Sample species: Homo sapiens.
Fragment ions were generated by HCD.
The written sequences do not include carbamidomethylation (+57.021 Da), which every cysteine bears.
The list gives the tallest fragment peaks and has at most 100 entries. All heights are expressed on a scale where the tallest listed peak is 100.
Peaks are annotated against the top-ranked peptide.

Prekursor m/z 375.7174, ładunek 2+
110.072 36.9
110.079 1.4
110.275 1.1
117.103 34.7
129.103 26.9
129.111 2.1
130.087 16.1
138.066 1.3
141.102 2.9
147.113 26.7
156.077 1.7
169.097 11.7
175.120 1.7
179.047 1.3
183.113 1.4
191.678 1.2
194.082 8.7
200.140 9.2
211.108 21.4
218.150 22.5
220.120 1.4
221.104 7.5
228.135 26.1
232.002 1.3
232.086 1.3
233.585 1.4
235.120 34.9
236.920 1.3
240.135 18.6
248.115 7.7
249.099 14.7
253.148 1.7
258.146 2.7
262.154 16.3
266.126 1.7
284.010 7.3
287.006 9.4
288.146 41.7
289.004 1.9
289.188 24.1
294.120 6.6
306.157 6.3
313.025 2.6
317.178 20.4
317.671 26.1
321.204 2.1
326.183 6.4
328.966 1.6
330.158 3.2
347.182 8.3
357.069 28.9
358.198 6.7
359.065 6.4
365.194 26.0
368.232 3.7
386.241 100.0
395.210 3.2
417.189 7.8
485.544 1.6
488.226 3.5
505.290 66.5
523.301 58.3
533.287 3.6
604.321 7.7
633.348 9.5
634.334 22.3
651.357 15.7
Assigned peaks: 147.11 = y1 +K, 218.15 = y2 +A, 289.19 = y3 +A, 386.24 = y4 +P, 523.30 = y5 +H, 262.15 = y5++, 651.36 = y6 +Q, 326.18 = y6++, 228.14 = b2 +VQ, 365.19 = b3 +H, 533.29 = b5 +PA, 604.32 = b6 +A, 129.10 = y1-H2O, 130.09 = y1-NH3, 368.23 = y4-H2O, 634.33 = y6-NH3, 317.67 = y6-NH3++, 211.11 = b2-NH3, 347.18 = b3-H2O, 200.14 = a2, 505.29 = a5, 141.10 = int(PA-CO), 169.10 = int(PA), 235.12 = int(HP), 240.14 = int(PAA), 266.13 = int(QH), 306.16 = int(HPA), 110.07 = immonium H
Leading candidate: VQHPAAK (near certain)
Molecular formula: C33H55N11O9 | Intensity explained: 71% | Bonds covered: 6 of 6